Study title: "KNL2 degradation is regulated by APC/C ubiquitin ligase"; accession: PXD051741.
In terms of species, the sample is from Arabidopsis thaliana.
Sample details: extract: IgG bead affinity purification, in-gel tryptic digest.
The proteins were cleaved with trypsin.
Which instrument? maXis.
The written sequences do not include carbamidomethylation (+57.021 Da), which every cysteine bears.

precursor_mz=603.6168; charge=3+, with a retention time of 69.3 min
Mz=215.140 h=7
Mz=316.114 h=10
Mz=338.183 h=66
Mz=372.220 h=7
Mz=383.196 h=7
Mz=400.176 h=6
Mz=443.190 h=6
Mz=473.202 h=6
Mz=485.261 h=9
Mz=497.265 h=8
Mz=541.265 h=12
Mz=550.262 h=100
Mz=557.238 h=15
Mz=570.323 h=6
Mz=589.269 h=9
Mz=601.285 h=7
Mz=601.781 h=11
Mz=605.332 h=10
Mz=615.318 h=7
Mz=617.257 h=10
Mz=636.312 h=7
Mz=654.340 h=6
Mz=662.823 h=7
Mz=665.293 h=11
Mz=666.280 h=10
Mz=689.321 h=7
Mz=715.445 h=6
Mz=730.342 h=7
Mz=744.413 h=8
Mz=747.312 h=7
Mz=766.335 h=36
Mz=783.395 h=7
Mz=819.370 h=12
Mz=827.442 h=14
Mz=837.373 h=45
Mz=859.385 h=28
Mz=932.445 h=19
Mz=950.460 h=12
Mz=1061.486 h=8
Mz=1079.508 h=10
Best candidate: GMIEDALEIATDPDYR - confident
Chemical formula: C77H121N19O29S
Explained intensity: 65%
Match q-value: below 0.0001
Observed mass: 1807.829 Da
Residues the ladder does not order: G1-A6, P13-D14, Y15-R16
Matched peaks: y2 = 338.18; y4 = 550.26; y5 = 665.29; y6 = 766.34; y7 = 837.37; y8 = 950.46; y9 = 1079.51; b6 = 617.26; b7 = 730.34; b8 = 859.39; y7-H2O = 819.37; y8-H2O = 932.45; y9-H2O = 1061.49; a6 = 589.27; int EDA = 316.11